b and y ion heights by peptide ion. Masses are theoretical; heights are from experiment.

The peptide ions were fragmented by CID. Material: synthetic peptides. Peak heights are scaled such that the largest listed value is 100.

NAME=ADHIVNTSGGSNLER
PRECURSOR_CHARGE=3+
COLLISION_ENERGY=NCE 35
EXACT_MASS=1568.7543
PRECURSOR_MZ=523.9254
          mz       I(rel)   assignment
======================================
     410.201          100         y8++
     732.363           97          y7+
     419.706           61         b8++
     366.685           33         y7++
     517.747           31        y10++
     675.342           28          y6+
     448.217           19         b9++
     531.289           19          y4+
     304.162           17          y2+
     417.246           17          y3+
     618.321           17          y5+
     633.807           17        b13++
     376.190           14         b7++
     698.329           14        b14++
     751.373           14          b7+
     819.396           14          y8+
     838.405           14          b8+
     338.175           11         y6++
     476.728           11        b10++
     577.265           11        b12++
     175.119            8          y1+
     437.214            8          b4+
     536.283            8          b5+
     650.326            8          b6+
     309.664            6         y5++
     460.725            6         y9++
     692.352            6        y13++
     895.427            3          b9+
$$$$

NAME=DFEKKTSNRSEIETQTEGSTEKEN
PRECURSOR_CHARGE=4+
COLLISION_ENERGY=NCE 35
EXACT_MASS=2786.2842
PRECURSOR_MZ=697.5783
          mz       I(rel)   assignment
======================================
     675.324          100       b17+++
     885.751           74       b23+++
     764.342           37          y7+
     897.437           32        b15++
     632.310           25       b16+++
    1012.482           18        b17++
     598.627           16       b15+++
     620.289           16          y5+
     842.737           16       b22+++
     519.241           14          y4+
     947.961           12        b16++
     680.310           11       y18+++
     757.024           11       b20+++
     723.342            9       b19+++
     497.720            7         y9++
     782.884            7        b13++
     893.385            7          y8+
     707.321            5          y6+
     800.038            5       b21+++
     833.408            5        b14++
    1040.993            5        b18++
     390.198            4          y3+
     479.244            4       b12+++
     520.240            4          b4+
     555.941            4       b14+++
     561.749            4        y10++
     612.273            4        y11++
     651.299            4       y17+++
     661.820            4        b11++
     676.794            4        y12++
     718.362            4        b12++
     976.446            4        y17++
     994.432            4          y9+
    1084.509            4        b19++
     382.675            2         y7++
     447.196            2         y8++
     648.335            2          b5+
$$$$

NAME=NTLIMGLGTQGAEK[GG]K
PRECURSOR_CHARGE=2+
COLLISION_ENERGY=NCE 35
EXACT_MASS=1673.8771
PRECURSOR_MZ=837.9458
          mz       I(rel)   assignment
======================================
     932.480          100          y8+
    1102.585           85         y10+
    1233.626           73         y11+
     780.924           39        y14++
     646.352           33          y5+
     875.458           26          y7+
     743.412           22          b7+
     329.182           21          b3+
     730.401           21        y13++
     442.266           20          b4+
    1045.564           20          y9+
    1346.710           18         y12+
     389.251           16          y2+
     673.858           16        y12++
     774.410           13          y6+
     800.433           12          b8+
    1528.779           11         b14+
     573.307           10          b5+
     518.293            9          y3+
     589.330            7          y4+
     630.328            7          b6+
    1286.641            7         b13+
     617.316            6        y11++
    1029.540            6         b10+
     901.481            5          b9+
    1086.561            5         b11+
    1157.598            5         b12+
     764.893            4        b14++
     551.796            3        y10++
    1459.794            1         y13+
$$$$